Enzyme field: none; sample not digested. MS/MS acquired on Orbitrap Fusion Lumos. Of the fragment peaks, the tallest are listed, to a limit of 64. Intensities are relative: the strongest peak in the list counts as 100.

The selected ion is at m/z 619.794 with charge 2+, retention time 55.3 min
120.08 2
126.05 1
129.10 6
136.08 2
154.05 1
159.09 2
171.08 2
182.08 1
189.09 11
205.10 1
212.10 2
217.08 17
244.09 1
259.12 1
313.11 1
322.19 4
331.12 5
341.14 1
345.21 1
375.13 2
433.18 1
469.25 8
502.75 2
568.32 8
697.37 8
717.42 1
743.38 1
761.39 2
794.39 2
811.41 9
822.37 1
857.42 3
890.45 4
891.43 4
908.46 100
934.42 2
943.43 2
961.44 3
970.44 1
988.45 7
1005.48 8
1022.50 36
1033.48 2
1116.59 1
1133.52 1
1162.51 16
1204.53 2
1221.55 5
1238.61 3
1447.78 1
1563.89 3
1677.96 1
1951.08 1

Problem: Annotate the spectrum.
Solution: 120.08 is F immonium, 189.09 is a2, 212.10 is internal NP, 217.08 is b2, 244.09 is internal EN, 313.11 is b3-H2O, 322.19 is y2, 331.12 is b3, 341.14 is internal ENP, 469.25 is y3, 502.75 is y8-H2O++, 568.32 is y4, 697.37 is y5, 743.38 is internal PNEVFR, 794.39 is y6-NH3, 811.41 is y6, 890.45 is y7-H2O, 891.43 is y7-NH3, 908.46 is y7, 1005.48 is y8-NH3, 1022.50 is y8

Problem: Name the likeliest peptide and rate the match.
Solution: SENPNEVFRF (confidence 99%)